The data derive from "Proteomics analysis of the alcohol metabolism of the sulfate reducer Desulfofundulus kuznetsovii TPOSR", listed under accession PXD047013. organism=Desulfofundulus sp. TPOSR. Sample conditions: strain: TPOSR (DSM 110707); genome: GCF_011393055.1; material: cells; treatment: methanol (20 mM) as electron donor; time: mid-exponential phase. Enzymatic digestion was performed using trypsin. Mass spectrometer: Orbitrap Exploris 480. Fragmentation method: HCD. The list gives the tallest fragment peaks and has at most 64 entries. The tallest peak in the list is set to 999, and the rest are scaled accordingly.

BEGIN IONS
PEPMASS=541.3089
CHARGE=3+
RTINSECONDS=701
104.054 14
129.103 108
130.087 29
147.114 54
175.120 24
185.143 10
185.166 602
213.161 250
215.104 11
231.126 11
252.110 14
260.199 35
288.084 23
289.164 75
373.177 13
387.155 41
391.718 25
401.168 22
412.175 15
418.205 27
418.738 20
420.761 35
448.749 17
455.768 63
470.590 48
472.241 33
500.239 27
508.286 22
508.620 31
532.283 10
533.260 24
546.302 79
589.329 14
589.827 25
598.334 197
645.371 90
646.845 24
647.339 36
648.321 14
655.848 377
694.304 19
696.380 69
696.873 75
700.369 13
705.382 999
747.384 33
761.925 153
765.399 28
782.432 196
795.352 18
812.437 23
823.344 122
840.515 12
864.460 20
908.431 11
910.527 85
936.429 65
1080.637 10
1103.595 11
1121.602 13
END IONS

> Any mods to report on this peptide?
The answer is no.

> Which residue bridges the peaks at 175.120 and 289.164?
Measured gap 114.044 versus residue mass 114.043: a match to asparagine (N).

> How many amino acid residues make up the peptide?
Length: 14 residues.

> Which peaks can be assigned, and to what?
175.120: y1+
185.166: a2+
213.161: b2+
215.104: int. VD
288.084: int. DDG
289.164: y2+
387.155: int. VDDG
391.718: y6++
401.168: int. DDGI
418.205: y3+
455.768: y7++
470.590: y12+++
508.286: y13+++
508.620: y13+++ M+1
546.302: y4+
589.329: y10-H2O++
589.827: y10-NH3++
598.334: y10++
645.371: y5+
646.845: y11-H2O++
647.339: y11-NH3++
655.848: y11++
696.380: y12-H2O++
696.873: y12-NH3++
705.382: y12++
761.925: y13++
765.399: y6-NH3+
782.432: y6+
910.527: y7+
1080.637: y9+

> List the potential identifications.
#1 VIVDDGIKHVKENR	confident, 99%